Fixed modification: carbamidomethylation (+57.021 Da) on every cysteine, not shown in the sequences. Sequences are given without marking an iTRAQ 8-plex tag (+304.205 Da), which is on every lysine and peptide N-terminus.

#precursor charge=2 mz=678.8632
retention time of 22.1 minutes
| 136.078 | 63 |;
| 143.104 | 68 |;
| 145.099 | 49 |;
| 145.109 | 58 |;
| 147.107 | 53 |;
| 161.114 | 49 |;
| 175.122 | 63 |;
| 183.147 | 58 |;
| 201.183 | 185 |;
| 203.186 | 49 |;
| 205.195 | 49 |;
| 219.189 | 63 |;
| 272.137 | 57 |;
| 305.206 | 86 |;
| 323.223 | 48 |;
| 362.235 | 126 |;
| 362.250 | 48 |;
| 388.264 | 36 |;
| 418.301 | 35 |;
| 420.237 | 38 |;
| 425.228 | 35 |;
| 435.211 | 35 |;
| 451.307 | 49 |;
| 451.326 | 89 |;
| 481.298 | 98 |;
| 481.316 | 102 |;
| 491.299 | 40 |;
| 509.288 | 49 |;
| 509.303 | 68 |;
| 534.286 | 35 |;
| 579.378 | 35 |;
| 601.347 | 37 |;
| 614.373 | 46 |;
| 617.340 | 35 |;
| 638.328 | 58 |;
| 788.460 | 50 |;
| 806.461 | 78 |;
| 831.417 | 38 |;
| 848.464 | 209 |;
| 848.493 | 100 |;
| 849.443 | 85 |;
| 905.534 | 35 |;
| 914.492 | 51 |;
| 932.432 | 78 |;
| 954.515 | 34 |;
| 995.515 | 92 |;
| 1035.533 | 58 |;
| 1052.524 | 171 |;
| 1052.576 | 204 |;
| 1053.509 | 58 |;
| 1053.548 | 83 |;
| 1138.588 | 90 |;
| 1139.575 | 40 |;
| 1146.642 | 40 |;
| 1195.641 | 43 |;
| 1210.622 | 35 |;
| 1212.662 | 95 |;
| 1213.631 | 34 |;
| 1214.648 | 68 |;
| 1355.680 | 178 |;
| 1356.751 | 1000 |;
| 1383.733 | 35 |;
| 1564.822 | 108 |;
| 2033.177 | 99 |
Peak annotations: imm. Y = 136.078, y1 = 175.122, y2-17 = 272.137, b1 = 362.235, y3-17 = 435.211, a2 = 481.316, b2-18 = 491.299, b2 = 509.303, y4-17 = 534.286, y5 = 638.328, b5-18 = 788.460, b5 = 806.461, y7-17 = 831.417, y7 = 848.464, b6 = 905.534, y8 = 995.515, p = 1356.751
Candidate: GFPISVYNR, probability 99%
Modifications: only the fixed ones
Formula: C56[13C]7H97N16[15N]O16
Calculated monoisotopic mass: 1355.7504 Da
Precursor mass error: -28.4 ppm
Intensity explained: 40%
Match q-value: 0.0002

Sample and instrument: Sample source (organism): Arachis hypogaea. The sample: run type: fraction series; material: shell; extract: high-pH reversed-phase peptide fraction; itraq channels: mixed treatment conditions. Digestion was done with trypsin. MS instrument: TripleTOF 5600.